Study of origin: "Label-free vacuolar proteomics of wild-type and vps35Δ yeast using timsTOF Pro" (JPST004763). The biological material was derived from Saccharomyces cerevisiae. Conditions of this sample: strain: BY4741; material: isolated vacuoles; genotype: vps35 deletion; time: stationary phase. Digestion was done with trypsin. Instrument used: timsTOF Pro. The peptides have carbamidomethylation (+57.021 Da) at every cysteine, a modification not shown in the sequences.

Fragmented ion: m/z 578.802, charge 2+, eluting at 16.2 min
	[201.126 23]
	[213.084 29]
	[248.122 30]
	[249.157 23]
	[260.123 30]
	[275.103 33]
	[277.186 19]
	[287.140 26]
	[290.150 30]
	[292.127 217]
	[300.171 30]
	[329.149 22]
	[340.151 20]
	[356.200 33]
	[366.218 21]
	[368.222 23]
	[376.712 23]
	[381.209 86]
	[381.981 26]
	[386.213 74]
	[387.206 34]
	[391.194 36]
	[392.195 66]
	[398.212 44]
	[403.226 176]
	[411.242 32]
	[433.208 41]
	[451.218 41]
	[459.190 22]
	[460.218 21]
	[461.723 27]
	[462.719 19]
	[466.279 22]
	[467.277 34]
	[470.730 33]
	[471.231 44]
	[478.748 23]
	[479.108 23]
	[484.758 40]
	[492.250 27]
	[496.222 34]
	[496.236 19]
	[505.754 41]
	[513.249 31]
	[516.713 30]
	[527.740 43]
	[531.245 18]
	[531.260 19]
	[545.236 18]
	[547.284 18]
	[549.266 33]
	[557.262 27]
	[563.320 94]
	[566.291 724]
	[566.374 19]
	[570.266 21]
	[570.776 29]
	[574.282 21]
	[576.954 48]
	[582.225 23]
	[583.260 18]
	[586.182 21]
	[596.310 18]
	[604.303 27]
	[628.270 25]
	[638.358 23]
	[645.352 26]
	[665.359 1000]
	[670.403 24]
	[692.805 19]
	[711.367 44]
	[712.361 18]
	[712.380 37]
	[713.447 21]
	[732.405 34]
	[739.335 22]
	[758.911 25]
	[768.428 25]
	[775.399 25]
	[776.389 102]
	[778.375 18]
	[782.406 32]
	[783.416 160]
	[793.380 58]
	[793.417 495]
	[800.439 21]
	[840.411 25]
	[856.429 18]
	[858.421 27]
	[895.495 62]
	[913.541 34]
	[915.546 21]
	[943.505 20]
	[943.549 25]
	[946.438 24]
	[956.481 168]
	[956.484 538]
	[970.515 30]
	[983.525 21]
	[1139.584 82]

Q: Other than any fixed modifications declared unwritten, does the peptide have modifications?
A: None.

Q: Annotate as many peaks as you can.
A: 290.150 = y2 +DR; 403.226 = y3 +L; 566.291 = y4 +Y; 665.359 = y5 +V; 793.417 = y6 +Q; 956.484 = y7 +Y; 478.748 = y7 2+; 201.126 = b2 +SI; 492.250 = b4 +YQ; 549.266 = y4-NH3; 775.399 = y6-H2O; 776.389 = y6-NH3; 574.282 = b5-NH3; 292.127 = internal-YQ

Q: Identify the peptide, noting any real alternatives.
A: SIYQVYLDR
Match confidence: 0.99
Runners-up: none found